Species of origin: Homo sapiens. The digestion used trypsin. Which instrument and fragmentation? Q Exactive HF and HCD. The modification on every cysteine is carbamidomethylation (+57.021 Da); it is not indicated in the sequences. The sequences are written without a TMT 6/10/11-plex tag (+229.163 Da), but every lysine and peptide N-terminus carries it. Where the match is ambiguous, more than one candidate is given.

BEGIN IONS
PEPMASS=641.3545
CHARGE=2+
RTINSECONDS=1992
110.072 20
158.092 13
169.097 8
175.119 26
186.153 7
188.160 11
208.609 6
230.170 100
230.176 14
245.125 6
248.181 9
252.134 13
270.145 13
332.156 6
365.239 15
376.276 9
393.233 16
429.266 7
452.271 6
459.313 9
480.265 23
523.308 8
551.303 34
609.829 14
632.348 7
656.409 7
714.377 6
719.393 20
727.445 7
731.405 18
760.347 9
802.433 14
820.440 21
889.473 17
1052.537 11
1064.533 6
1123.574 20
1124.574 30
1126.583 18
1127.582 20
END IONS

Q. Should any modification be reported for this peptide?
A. No, none.

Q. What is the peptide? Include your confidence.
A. YSAPATLSSR
Estimated confidence: 0.99
Not ruled out: n/a

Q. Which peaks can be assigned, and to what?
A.
158.09: y1-NH3
169.10: internal AP
175.12: y1
230.17: cleaved tag
245.13: y2-NH3
252.13: internal PAT-H2O
270.15: internal PAT
332.16: y3-NH3
365.24: a1
393.23: b1
452.27: a2
480.27: b2
523.31: a3
551.30: b3
632.35: parent-H2O²⁺
714.38: y7-NH3
719.39: b5
731.41: y7
820.44: b6
889.47: y9

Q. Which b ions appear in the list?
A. b1, b2, b3, b5 and b6.

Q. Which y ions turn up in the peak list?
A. y1, y7 and y9.